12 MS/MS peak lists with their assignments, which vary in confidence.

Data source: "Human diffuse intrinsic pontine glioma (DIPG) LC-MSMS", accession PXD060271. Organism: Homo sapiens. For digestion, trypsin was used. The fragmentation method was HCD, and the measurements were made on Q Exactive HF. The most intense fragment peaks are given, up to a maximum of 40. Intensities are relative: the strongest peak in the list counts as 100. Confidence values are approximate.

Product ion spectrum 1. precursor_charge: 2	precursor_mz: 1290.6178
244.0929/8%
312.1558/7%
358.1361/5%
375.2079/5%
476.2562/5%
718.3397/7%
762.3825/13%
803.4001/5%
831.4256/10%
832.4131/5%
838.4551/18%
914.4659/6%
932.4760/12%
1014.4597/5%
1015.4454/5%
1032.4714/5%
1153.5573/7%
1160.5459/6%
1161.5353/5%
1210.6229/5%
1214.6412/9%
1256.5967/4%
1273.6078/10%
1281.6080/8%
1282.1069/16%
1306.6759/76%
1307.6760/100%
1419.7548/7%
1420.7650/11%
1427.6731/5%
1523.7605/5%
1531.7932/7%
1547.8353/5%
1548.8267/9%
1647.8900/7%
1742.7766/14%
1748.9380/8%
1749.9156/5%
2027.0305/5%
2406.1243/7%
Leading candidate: GFAYVQFEDVRDAEDALHNLDR (60%); or another sequence or form (40%)
Marked peaks: 838.46: y7, 1282.11: precursor-NH3++, 1742.78: b15, 762.38: y13++, 1281.61: precursor-H2O++, 2406.12: b21, 1153.56: y10, 1427.67: b12, 1523.76: y13, 1032.47: b18++

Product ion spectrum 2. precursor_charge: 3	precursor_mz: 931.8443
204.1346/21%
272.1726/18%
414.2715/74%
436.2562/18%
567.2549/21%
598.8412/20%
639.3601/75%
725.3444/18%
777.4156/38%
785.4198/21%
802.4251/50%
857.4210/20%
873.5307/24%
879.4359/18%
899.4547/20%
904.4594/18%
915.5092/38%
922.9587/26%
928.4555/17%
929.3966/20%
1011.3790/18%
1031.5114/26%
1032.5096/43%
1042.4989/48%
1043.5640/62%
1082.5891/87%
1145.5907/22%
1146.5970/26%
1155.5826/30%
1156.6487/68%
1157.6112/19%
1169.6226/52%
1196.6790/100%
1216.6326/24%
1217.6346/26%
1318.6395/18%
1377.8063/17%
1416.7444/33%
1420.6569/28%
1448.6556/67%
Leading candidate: VNVTHKEEIILTPIEVAIEDM(ox)QKK (60%); or another sequence or form (40%)
Marked peaks: 1416.74: y12, 1146.60: b10-NH3

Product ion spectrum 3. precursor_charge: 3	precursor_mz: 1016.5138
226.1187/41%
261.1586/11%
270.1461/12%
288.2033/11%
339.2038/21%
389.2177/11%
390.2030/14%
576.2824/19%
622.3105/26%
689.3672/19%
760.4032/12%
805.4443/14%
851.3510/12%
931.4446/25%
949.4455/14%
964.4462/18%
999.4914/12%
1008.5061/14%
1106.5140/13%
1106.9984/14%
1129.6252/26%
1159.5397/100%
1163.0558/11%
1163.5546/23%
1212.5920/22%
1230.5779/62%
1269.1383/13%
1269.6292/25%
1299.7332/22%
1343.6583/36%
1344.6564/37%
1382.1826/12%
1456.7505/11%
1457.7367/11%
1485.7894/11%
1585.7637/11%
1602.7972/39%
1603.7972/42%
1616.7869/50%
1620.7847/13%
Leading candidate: IATPQIVINYAMFLEEHKYFEESFK (90%)
Marked peaks: 1269.63: y20++ M+1, 1163.55: y18++ M+1, 1212.59: y19++, 949.45: y7, 1106.51: y17++, 1269.14: y20++, 1163.06: y18++, 1585.76: y12

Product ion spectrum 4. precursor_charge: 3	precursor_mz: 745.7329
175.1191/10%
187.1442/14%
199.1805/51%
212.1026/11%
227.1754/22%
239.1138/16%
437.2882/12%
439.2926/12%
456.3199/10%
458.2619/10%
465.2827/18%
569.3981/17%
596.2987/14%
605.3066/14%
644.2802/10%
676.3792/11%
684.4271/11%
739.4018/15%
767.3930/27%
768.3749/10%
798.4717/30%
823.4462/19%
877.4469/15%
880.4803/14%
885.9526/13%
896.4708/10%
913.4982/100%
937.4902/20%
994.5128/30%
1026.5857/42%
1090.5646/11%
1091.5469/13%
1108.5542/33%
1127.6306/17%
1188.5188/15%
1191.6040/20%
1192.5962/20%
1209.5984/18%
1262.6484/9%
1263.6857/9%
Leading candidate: LC(pam)VLNEILGTERDYVGTLR (60%); or another sequence or form (40%)
Marked peaks: 1026.59: b9, 1108.55: y9, 1192.60: y10-NH3, 1191.60: y10-H2O, 823.45: y7, 1209.60: y10, 1127.63: b10, 596.30: y10-H2O++, 605.31: y10++, 1091.55: y9-NH3, 1090.56: y9-H2O, 175.12: y1

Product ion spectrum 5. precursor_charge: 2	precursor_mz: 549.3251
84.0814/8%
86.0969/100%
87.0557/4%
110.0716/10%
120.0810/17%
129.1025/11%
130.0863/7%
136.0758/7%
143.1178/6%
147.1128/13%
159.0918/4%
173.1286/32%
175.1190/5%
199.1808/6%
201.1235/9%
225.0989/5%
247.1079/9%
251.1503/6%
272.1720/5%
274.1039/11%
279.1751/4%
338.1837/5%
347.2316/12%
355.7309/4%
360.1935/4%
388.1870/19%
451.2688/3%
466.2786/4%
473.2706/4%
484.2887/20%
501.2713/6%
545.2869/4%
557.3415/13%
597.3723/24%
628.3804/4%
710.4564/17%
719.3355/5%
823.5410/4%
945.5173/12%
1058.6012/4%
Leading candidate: (pyro)-QYLLLHSLK (99%)
Marked peaks: 86.10: L/I immonium, 173.13: SL-CO internal, 597.37: y5, 484.29: y4, 388.19: b3, 710.46: y6, 147.11: y1, 347.23: y3, 129.10: y1-H2O, 110.07: H immonium, 201.12: SL internal, 247.11: a2, 84.08: K-NH3 immonium, 130.09: y1-NH3, 136.08: Y immonium, 251.15: LH internal, 501.27: b4, 225.10: HS internal, 338.18: LHS internal, 360.19: a3, 355.73: y6++, 823.54: y7, 466.28: y4-H2O, 451.27: LLHS internal

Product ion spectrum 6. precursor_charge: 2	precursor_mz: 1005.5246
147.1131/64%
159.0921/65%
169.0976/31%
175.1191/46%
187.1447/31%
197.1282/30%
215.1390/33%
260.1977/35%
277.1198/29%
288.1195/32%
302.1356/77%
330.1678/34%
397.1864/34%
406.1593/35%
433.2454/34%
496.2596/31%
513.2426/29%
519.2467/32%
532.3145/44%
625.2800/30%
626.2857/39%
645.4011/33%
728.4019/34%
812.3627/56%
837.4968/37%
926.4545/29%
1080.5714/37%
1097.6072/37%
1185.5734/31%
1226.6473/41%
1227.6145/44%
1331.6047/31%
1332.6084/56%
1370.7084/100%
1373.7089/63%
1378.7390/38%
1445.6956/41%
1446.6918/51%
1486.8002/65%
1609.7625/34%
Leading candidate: GFGYVLFENTDSVHLALK (90%)
Marked peaks: 302.14: DSV internal, 1486.80: y13, 147.11: y1, 1373.71: y12, 1226.65: y11, 1097.61: y10, 1080.57: y10-NH3, 260.20: y2, 433.25: GYVL internal

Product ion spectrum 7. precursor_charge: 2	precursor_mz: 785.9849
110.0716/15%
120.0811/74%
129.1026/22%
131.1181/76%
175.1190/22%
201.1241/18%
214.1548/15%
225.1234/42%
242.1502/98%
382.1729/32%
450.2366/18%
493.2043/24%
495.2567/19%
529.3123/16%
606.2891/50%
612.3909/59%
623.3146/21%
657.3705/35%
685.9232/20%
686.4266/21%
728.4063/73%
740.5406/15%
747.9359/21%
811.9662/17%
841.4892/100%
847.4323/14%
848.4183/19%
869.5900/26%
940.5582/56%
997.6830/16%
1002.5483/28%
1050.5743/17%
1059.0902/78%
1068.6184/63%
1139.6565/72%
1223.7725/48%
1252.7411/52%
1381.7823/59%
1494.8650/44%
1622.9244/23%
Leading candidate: ISFPEKELLLLIR (99%)
Marked peaks: 120.08: F immonium, 612.39: y10++, 1223.77: y10, 869.59: y7, 175.12: y1, 686.43: y11++ M+1, 685.92: y11++, 201.12: b2, 997.68: y8, 740.54: y6

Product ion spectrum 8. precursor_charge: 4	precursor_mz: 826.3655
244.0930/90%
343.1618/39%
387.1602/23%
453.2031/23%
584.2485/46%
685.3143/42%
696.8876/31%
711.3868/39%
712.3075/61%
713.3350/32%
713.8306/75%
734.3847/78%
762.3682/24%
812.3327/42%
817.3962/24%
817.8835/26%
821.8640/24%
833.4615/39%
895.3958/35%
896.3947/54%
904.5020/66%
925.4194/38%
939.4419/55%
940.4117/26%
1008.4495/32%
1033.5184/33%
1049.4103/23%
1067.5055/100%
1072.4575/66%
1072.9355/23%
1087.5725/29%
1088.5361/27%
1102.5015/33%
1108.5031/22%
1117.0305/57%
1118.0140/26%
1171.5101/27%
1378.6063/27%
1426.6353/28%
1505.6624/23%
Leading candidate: QQFVEYDKNSDDTVTWDEYNIQMYDR (60%); or another sequence or form (40%)
Marked peaks: 712.31: y5, 939.44: y7, 584.25: y4, 1102.50: y8, 821.86: precursor-H2O++++, 387.16: b3-NH3, 453.20: y3

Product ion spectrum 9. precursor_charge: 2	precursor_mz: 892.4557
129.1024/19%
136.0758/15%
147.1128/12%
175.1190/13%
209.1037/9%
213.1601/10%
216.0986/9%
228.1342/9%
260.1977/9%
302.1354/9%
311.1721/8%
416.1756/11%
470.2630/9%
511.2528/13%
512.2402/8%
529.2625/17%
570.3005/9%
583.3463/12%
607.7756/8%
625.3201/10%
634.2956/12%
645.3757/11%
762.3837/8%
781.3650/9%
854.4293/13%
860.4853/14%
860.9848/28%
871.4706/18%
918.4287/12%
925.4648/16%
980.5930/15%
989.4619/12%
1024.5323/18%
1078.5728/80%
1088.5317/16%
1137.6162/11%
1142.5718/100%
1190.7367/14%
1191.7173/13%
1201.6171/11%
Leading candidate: LNTAEIPC(pam)PEPIM(ox)LR (90%)
Marked peaks: 1142.57: y9, 1078.57: y9-CH4SO, 871.47: y7, 529.26: b5, 511.25: b5-H2O, 175.12: y1, 416.18: NTAE internal, 645.38: y5, 625.32: b6-NH3, 228.13: b2, 302.14: TAE internal, 512.24: b5-NH3, 311.17: b3-H2O

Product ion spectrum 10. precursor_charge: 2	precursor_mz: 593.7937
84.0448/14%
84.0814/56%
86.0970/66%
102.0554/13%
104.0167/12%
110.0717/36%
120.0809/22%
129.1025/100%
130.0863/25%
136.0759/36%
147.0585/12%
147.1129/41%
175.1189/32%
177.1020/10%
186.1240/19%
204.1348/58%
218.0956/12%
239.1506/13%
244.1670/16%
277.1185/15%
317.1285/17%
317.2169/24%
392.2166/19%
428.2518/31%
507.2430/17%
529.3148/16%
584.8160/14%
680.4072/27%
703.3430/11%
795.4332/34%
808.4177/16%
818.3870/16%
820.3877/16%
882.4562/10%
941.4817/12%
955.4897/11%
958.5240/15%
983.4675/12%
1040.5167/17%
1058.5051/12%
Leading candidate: C(pam)AAVDVEPPSK (80%); or another sequence or form (20%)
Marked peaks: 129.10: y1-H2O, 84.08: K-NH3 immonium, 147.11: y1, 428.25: y4, 130.09: y1-NH3, 317.13: b3, 84.04: E-H2O immonium, 102.06: E immonium, 941.48: y9, 218.10: a2, 147.06: a1

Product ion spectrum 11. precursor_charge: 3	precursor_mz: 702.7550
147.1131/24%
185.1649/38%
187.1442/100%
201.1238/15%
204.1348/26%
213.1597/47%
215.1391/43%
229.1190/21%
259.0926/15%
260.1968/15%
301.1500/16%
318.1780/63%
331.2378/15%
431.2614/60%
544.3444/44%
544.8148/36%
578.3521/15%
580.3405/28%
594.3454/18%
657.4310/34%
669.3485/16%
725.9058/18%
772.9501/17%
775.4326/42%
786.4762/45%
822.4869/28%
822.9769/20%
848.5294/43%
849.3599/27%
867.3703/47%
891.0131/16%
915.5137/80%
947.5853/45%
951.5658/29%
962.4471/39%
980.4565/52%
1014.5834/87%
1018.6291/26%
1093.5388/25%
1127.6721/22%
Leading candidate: VLLHVLFEHAVGYALLALK (99%)
Marked peaks: 213.16: b2, 947.59: y9, 848.53: y8, 775.43: b14++, 185.16: a2, 544.81: b9++, 951.57: b8, 580.34: b10++, 822.49: y15++, 1018.63: y10, 147.11: y1, 822.98: b15-H2O++, 594.35: y16+++, 772.95: y14++, 891.01: y16++, 260.20: y2, 331.24: y3, 578.35: y11++

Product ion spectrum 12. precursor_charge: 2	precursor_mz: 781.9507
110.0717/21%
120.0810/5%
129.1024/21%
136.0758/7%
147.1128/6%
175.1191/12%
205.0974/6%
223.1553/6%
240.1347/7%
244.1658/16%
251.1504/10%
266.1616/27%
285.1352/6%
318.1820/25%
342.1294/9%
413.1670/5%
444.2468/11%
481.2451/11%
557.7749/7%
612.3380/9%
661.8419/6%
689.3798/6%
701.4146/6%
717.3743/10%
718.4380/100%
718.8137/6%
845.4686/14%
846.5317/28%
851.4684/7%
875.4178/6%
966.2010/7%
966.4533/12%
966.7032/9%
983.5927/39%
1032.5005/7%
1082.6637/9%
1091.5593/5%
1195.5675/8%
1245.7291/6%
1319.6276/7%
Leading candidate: GFIYVHKPPVHIR (99%)
Marked peaks: 718.44: y6, 983.59: y8, 846.53: y7, 266.16: HK internal, 318.18: b3, 110.07: H immonium, 845.47: b7, 175.12: y1, 481.25: b4, 717.37: b6, 251.15: HI internal, 1082.66: y9, 136.08: Y immonium, 1245.73: y10, 205.10: b2, 689.38: a6, 701.41: y6-NH3, 223.16: HI-CO internal, 120.08: F immonium